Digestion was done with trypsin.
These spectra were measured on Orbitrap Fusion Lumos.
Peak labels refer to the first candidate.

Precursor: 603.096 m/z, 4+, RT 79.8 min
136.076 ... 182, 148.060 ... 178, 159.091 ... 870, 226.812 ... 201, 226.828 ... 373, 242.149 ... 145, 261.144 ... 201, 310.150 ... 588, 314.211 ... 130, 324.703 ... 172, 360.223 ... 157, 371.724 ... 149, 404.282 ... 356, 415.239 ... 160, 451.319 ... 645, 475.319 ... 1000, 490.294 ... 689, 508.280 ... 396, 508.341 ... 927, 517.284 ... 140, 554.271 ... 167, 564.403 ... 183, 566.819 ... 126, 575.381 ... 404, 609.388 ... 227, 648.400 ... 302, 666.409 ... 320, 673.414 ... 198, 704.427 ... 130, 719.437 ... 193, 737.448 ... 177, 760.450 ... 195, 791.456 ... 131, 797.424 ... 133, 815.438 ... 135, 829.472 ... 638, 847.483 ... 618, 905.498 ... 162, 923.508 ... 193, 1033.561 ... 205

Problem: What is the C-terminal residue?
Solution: It is lysine (K).

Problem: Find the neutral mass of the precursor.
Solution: Using (m/z − 1.00728) × 4, the mass is 2408.355 Da.

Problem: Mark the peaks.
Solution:
451.319: y1
508.341: y2
609.388: y3
666.409: y4
737.448: y5
923.508: y7
404.282: b1
475.319: b2
673.414: b4
760.450: b5
847.483: b6
1033.561: b7
648.400: y4-H2O
324.703: y4-H2O++
719.437: y5-H2O
360.223: y5-H2O++
905.498: y7-H2O
517.284: y8-H2O++
829.472: b6-H2O
242.149: internal-IQ
159.091: imm W

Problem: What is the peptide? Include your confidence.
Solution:
* (+304.21)-VAPTSSWVLIQGEAGTGK(+304.21) (confidence 99%)
Likely also present: (+304.21)-QGITSYSLVPFPGH, charge 3, m/z 603.00; its peaks: y3 310.150, b2 490.294, y5 554.271, b4 704.427, b5 791.456